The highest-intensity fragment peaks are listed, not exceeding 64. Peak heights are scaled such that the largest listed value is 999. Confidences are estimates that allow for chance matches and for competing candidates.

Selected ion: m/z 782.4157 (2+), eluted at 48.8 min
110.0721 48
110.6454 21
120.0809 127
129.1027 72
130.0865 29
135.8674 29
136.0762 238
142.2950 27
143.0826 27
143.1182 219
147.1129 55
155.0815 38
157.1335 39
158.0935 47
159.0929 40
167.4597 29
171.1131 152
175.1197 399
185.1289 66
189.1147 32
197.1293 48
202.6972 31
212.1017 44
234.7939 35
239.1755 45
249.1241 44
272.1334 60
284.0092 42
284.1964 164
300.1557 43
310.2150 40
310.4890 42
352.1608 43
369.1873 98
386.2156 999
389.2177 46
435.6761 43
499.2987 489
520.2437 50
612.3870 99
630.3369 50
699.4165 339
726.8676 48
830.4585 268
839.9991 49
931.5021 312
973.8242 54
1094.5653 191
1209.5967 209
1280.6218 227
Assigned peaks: imm(Y) at 136.0762, a2 at 143.1182, int. IA-CO at 157.1335, y1-NH3 at 158.0935, b2 at 171.1131, y1 at 175.1197, int. IA at 185.1289, int. PN at 212.1017, y2-NH3 at 272.1334, b3 at 284.1964, int. IAD at 300.1557, y3-NH3 at 369.1873, y3 at 386.2156, y4 at 499.2987, y5 at 612.3870, y6 at 699.4165, y7 at 830.4585, y8 at 931.5021, y9 at 1094.5653, y10 at 1209.5967, y11 at 1280.6218
Hits:
#1 GIIADYTMSLLPNR (secure)
Mods: none
Bonds covered: 11 of 13
Protein match: N-acetylaspartylglutamate synthase A (RIMKLA, Q8IXN7)
Measured neutral mass: 1562.817 Da
Order taken from the database: G1-I2, P12-N13

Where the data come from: The sample analysed here came from Homo sapiens. MS/MS fragmentation: HCD.